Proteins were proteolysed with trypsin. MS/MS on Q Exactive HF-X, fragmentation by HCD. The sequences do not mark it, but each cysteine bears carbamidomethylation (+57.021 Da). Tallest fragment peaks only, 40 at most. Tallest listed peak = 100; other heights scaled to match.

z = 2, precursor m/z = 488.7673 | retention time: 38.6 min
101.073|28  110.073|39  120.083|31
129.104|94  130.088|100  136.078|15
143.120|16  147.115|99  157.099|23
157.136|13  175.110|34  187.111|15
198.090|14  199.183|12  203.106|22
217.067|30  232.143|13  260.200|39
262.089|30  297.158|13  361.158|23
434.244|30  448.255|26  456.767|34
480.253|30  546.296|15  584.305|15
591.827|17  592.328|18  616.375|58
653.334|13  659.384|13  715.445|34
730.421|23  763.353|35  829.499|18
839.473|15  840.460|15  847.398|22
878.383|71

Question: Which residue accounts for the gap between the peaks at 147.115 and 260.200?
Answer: The two peaks differ by 113.085; this matches leucine or isoleucine (L/I), residue mass 113.084.

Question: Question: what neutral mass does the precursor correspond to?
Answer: The neutral mass is 975.520 Da, from (m/z − 1.00728) × 2.

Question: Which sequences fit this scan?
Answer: M[Oxidation]NVENIIK (confidence 98%)

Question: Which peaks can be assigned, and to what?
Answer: 129.104 [y1-H2O] | 130.088 [y1-NH3] | 147.115 [y1] | 198.090 [b2-CH4SO] | 260.200 [y2] | 262.089 [b2] | 297.158 [b3-CH4SO] | 361.158 [b3] | 456.767 [precursor-CH4SO^2] | 480.253 [precursor-NH3^2] | 616.375 [y5] | 653.334 [b6-CH4SO] | 715.445 [y6]

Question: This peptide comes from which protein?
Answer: phosphoenolpyruvate--glycerone phosphotransferase (dhaL, A0AAW9K7H3, Carnobacterium maltaromaticum), residues 1 to 8.

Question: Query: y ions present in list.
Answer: y1, y2, y5 and y6.

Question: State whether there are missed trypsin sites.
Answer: None.